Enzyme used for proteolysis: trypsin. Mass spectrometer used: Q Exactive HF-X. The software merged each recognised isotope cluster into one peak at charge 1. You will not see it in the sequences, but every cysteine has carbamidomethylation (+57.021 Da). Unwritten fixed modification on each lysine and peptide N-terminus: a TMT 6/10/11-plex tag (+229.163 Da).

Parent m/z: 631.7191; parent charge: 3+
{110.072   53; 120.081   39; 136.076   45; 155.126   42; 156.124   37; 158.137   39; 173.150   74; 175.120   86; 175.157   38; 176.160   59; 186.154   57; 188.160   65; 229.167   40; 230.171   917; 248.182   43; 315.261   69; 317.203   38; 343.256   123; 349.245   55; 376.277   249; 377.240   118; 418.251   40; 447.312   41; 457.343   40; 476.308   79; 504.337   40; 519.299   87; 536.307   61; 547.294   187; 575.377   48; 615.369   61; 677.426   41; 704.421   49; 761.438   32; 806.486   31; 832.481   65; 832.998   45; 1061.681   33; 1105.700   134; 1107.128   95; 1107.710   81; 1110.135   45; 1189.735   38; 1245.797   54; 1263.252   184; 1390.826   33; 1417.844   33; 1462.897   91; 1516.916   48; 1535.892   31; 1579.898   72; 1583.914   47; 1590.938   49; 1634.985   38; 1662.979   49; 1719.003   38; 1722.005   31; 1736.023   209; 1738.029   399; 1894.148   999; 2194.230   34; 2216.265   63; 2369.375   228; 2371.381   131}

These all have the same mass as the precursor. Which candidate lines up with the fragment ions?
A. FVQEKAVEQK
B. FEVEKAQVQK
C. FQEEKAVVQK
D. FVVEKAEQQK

Option D.

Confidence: very strong, 99%
Peak labels: 120.081 (immonium F), 230.171 (intact tag), 349.245 (a1), 376.277 (y1), 377.240 (b1), 476.308 (b2), 504.337 (y2), 575.377 (b3), 615.369 (y3-NH3), 704.421 (b4), 761.438 (y4), 832.481 (y5), 1061.681 (b5), 1189.735 (y6), 1417.844 (y8), 1516.916 (y9)